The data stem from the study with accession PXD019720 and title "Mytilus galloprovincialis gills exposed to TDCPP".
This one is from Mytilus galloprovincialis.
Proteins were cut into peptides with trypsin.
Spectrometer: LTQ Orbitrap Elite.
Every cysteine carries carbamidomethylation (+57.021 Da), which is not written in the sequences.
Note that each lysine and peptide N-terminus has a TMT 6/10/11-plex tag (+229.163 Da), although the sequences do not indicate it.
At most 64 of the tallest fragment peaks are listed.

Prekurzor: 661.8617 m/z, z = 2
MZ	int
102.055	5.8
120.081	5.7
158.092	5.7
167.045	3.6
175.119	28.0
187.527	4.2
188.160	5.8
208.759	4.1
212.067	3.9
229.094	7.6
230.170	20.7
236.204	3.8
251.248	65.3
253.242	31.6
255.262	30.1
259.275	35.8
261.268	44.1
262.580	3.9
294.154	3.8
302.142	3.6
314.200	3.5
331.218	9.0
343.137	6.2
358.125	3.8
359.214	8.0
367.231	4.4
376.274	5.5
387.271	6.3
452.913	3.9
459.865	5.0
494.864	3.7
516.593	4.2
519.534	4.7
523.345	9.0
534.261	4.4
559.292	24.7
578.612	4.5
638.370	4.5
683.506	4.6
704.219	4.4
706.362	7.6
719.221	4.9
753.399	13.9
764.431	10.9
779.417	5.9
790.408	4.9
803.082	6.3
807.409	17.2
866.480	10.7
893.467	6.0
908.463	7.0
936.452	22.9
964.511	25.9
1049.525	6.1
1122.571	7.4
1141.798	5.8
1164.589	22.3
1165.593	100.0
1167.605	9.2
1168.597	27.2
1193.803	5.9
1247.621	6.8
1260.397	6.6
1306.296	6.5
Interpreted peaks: imm E (102.055); imm F (120.081); y1-NH3 (158.092); y1 (175.119); intact tag (230.170); a1 (331.218); b1 (359.214); y3 (387.271); b3 (559.292); b4 (706.362); y6 (764.431); a5 (779.417); b5 (807.409); y7 (893.467); a6 (908.463); b6 (936.452); y8 (964.511)
Possible sequences: {"EAEFTELVR": "99%"}
Modifications: only the fixed ones
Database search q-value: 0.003
Measured neutral mass: 1321.709 Da
Order not fixed by the main ion series: L7-V8